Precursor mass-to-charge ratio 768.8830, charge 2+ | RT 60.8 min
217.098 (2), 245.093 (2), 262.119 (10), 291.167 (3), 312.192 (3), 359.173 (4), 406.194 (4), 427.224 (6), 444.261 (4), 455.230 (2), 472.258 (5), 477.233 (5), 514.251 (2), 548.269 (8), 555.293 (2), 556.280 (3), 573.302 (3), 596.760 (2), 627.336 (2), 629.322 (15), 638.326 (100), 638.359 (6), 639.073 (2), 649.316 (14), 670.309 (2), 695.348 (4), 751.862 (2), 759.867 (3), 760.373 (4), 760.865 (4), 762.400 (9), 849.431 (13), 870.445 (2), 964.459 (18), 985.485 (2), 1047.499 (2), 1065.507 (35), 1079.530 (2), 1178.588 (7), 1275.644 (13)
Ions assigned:
- 291.167: y3 +GSK
- 406.194: y4 +D
- 477.233: y5 +A
- 548.269: y6 +A
- 649.316: y7 +T
- 762.400: y8 +L
- 849.431: y9 +S
- 964.459: y10 +D
- 1065.507: y11 +T
- 1178.588: y12 +L
- 1275.644: y13 +P
- 638.326: y13(2+)
- 695.348: y14(2+) +N
- 262.119: b2 +FN
- 359.173: b3 +P
- 472.258: b4 +L
- 573.302: b5 +T
- 1047.499: y11-H2O
- 629.322: y13-H2O(2+)
- 245.093: b2-NH3
- 455.230: b4-NH3
- 555.293: b5-H2O
- 556.280: b5-NH3
- 870.445: b8-H2O
- 444.261: a4
- 760.373: precursor-NH3(2+)
- 312.192: internal PLT
- 514.251: internal PLTDS
- 627.336: internal PLTDSL
Sequence: FNPLTDSLTAADGSK
Est. probability: 99%
Chemical formula: C66H105N17O25 | Precursor neutral mass: 1535.751 Da

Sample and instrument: The specimen is from Adineta vaga. Experimental condition: material: whole animal soluble protein extract. For digestion, trypsin was used. Tandem mass spectra were obtained on timsTOF Pro.